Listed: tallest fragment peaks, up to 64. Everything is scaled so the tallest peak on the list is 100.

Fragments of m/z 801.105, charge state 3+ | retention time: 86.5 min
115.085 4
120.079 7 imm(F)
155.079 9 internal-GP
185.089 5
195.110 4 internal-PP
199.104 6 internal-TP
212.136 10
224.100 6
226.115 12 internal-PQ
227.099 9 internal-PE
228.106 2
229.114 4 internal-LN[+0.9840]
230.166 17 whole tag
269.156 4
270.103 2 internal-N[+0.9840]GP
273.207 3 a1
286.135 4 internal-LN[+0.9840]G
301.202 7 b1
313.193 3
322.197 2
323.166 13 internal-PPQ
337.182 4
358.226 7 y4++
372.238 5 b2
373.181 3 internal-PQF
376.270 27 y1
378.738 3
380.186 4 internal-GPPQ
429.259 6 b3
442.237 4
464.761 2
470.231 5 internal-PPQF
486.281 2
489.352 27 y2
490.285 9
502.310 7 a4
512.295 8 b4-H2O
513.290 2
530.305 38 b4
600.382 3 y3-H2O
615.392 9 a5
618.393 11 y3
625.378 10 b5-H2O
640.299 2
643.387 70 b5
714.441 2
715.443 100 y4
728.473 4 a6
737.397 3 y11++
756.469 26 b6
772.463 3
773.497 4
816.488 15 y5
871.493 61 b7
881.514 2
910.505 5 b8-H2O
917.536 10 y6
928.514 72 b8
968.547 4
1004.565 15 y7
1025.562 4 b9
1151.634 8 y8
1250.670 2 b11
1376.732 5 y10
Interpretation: [+229.1629]-AAGTLLN[+0.9840]GPPQFSTTPEIK[+229.1629], 0.99
Elemental formula: C103[13C]8H179N23[15N]2O33 | Calculated mass: 2400.3306 Da | Bonds covered: 17 of 18 | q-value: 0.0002 | From protein: CCR4-NOT transcription complex subunit 3 (Cnot3, Q8K0V4) | Residues: 515-533 | Neutral mass: 2400.293 Da

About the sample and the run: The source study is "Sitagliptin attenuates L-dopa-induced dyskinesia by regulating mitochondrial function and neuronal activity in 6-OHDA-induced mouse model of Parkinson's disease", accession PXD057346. Origin (species): Mus musculus. The study tests whether sitagliptin, an antidiabetic drug, reduces L-dopa-induced dyskinesia in a mouse model of Parkinson's disease made by unilateral 6-OHDA lesion. Lesioned mice received L-dopa with vehicle or with sitagliptin for 11 days, and striatal proteomes were compared by TMT 11-plex labelling with high-pH fractionation. Sample details: run type: fraction series; material: striatum; mixed conditions: vehicle + L-dopa and sitagliptin + L-dopa; fraction: fraction 03. The peptides come from proteins digested with trypsin. MS instrument: Orbitrap Exploris 240 | fragmentation: HCD.